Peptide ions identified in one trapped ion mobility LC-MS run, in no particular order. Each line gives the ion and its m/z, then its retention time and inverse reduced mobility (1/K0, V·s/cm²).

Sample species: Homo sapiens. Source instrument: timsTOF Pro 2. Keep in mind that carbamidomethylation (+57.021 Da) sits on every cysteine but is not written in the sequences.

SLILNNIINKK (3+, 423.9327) RT 60.0 min; 1/K0 = 0.760
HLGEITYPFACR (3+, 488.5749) RT 62.0 min; 1/K0 = 0.842
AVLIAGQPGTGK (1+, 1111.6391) RT 43.3 min; 1/K0 = 1.422
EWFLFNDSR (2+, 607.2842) RT 81.8 min; 1/K0 = 0.924
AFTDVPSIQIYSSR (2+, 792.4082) RT 74.8 min; 1/K0 = 1.079
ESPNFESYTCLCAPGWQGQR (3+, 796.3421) RT 76.0 min; 1/K0 = 0.968
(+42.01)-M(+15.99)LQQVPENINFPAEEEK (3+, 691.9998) RT 80.2 min; 1/K0 = 0.922
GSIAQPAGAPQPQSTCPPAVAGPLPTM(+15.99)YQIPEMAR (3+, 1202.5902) RT 82.7 min; 1/K0 = 1.153
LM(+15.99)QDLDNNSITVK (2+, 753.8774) RT 50.7 min; 1/K0 = 1.039
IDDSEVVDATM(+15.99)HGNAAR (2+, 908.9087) RT 46.4 min; 1/K0 = 1.187
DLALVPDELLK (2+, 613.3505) RT 89.0 min; 1/K0 = 0.948
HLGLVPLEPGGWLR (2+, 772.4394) RT 83.4 min; 1/K0 = 1.059
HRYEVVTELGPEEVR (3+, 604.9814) RT 52.3 min; 1/K0 = 0.873
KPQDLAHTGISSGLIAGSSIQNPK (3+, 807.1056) RT 59.7 min; 1/K0 = 1.110
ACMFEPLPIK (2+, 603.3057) RT 74.0 min; 1/K0 = 0.921
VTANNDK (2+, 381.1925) RT 8.4 min; 1/K0 = 0.732
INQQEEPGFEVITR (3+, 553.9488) RT 61.4 min; 1/K0 = 0.869